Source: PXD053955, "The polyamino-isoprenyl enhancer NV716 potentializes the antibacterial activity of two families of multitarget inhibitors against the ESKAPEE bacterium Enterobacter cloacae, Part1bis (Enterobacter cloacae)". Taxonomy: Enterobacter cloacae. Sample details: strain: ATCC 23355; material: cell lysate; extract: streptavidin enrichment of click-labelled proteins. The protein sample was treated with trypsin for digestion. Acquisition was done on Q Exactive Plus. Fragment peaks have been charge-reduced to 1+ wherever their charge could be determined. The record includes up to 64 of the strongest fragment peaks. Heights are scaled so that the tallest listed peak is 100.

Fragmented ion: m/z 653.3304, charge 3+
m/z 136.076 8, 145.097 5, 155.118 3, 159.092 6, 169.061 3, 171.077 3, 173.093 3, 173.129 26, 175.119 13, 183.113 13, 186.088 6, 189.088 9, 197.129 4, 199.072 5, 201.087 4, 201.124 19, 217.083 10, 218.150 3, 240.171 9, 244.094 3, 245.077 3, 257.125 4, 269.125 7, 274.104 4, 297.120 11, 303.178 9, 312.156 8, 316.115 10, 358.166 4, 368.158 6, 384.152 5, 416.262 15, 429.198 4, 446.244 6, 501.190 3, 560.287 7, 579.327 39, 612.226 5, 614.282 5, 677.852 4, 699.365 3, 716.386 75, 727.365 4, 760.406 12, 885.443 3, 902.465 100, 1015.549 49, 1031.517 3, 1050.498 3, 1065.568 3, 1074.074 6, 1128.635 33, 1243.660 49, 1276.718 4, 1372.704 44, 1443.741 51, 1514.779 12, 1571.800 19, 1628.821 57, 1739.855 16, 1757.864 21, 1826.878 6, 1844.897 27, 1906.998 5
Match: LSEGGAAEDLLWHYLQR
ID confidence: 99%
Precursor error: -0.0 ppm; Intensity explained: 86%; Bonds covered: 16 of 16; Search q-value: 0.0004; Order not shown by the fragments: none
Peak assignments:
m/z 136.076 8 "imm. Y", 145.097 5 "?", 155.118 3 "?", 159.092 6 "imm. W", 169.061 3 "?", 171.077 3 "?", 173.093 3 "int AE-CO", 173.129 26 "a2", 175.119 13 "y1", 183.113 13 "b2-H2O", 186.088 6 "int GGA", 189.088 9 "int SE-CO", 197.129 4 "?", 199.072 5 "int SE-H2O", 201.087 4 "int AE", 201.124 19 "b2", 217.083 10 "int SE", 218.150 3 "?", 240.171 9 "?", 244.094 3 "int EGG", 245.077 3 "int ED", 257.125 4 "int GGAA", 269.125 7 "?", 274.104 4 "int SEG", 297.120 11 "?", 303.178 9 "y2", 312.156 8 "b3-H2O", 316.115 10 "int AED", 358.166 4 "?", 368.158 6 "?", 384.152 5 "?", 416.262 15 "y3", 429.198 4 "int AEDL", 446.244 6 "?", 501.190 3 "?", 560.287 7 "?", 579.327 39 "y4", 612.226 5 "?", 614.282 5 "?", 677.852 4 "y10-H2O++", 699.365 3 "y5-NH3", 716.386 75 "y5", 727.365 4 "?", 760.406 12 "?", 885.443 3 "y6-NH3", 902.465 100 "y6", 1015.549 49 "y7", 1031.517 3 "?", 1050.498 3 "?", 1065.568 3 "?", 1074.074 6 "?", 1128.635 33 "y8", 1243.660 49 "y9", 1276.718 4 "?", 1372.704 44 "y10", 1443.741 51 "y11", 1514.779 12 "y12", 1571.800 19 "y13", 1628.821 57 "y14", 1739.855 16 "y15-H2O", 1757.864 21 "y15", 1826.878 6 "y16-H2O", 1844.897 27 "y16", 1906.998 5 "?"